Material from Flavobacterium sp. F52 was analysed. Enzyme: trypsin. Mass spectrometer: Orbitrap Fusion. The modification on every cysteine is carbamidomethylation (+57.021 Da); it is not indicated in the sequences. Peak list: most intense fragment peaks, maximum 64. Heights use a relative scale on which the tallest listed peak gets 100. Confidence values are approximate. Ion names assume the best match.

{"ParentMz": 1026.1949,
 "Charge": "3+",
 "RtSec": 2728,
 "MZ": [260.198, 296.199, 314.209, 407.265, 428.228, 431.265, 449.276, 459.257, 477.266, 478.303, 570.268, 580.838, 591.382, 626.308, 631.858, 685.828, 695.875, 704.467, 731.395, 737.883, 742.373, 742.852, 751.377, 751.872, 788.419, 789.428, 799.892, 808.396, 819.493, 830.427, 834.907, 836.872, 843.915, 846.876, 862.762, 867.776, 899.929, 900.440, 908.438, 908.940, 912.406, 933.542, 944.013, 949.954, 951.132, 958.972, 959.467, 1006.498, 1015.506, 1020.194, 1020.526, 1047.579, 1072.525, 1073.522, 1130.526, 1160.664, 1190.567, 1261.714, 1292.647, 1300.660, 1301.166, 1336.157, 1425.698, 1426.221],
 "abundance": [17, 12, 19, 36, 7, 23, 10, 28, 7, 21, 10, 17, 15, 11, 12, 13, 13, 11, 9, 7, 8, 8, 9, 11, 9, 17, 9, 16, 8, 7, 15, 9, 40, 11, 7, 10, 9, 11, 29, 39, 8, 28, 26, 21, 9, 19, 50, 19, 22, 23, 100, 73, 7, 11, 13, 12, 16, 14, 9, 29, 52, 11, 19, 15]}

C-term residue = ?
K = lysine.

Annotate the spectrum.
260.20 [y2]; 296.20 [y5++]; 314.21 [b3]; 407.27 [y3]; 449.28 [a4]; 459.26 [b4-H2O]; 477.27 [b4]; 478.30 [y4]; 580.84 [y10++]; 591.38 [y5]; 685.83 [b13-H2O++]; 695.88 [y12++]; 704.47 [y6]; 731.40 [y13++]; 742.37 [b14-H2O++]; 751.38 [b14++]; 751.87 [b14++ iso1]; 788.42 [y14++]; 799.89 [b15-NH3++]; 808.40 [b15++]; 819.49 [y7]; 834.91 [b16-H2O++]; 843.92 [b16++]; 899.93 [b17-NH3++]; 908.44 [b17++]; 908.94 [b17++ iso1]; 933.54 [y8]; 944.01 [y17++]; 949.95 [b18-H2O++]; 958.97 [b18++]; 1006.50 [b19-H2O++]; 1015.51 [b19++]; 1020.19 [p-H2O+++]; 1020.53 [p-NH3+++]; 1047.58 [y9]; 1072.53 [b20++]; 1160.66 [y10]; 1190.57 [b11]; 1261.71 [y11]; 1300.66 [y24++]; 1301.17 [y24++ iso1]; 1425.70 [y26++]

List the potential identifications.
LISYPGFSHGMPTINAETINNDILAFIK, probability 99%

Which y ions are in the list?
y2, y3, y4, y5, y6, y7, y8, y9, y10, y11, y12, y13, y14, y17, y24 and y26.